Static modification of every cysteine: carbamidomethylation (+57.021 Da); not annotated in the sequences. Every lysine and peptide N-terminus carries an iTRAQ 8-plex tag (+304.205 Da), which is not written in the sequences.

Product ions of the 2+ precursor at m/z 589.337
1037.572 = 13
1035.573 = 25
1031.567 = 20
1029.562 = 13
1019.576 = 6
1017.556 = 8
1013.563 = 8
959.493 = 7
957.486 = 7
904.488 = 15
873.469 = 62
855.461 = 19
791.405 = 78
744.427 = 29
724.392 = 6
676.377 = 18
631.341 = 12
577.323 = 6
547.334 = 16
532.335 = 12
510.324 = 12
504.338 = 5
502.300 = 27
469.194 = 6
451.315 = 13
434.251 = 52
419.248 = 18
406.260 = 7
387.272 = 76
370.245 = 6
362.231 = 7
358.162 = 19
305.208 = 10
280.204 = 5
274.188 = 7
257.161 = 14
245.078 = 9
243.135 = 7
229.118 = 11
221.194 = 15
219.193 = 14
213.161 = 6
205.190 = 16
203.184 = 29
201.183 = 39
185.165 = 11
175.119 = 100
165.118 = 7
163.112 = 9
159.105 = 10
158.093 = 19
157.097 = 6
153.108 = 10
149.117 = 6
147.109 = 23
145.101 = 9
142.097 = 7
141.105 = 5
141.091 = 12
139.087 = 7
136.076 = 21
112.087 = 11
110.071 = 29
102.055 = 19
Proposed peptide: ELEDLVR, confident, 99%
PTMs: only the fixed ones
Molecular formula: C44[13C]7H88N13[15N]O17
Matched intensity: 50%
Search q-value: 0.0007
Measured neutral mass: 1176.659 Da
Order not fixed by the main ion series: none
Peak identities: 102.055 [imm E] | 112.087 [imm R-NH3] | 158.093 [y_1-NH3] | 175.119 [y_1] | 185.165 [int. LV-CO] | 213.161 [int. LV] | 229.118 [int. DL] | 243.135 [int. LE] | 245.078 [int. ED] | 257.161 [y_2-NH3] | 274.188 [y_2] | 358.162 [int. LED] | 370.245 [y_3-NH3] | 387.272 [y_3] | 406.260 [a_1] | 434.251 [b_1] | 502.300 [y_4] | 547.334 [b_2] | 631.341 [y_5] | 676.377 [b_3] | 744.427 [y_6] | 791.405 [b_4] | 904.488 [b_5]

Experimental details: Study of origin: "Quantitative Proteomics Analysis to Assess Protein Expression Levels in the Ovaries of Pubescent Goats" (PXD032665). The biological material was derived from Capra hircus. Experimental condition: strain: Anhui white goat; material: ovary; itraq mix: prepubertal and pubertal ovaries. Digestion: trypsin. Spectrometer: Q Exactive HF.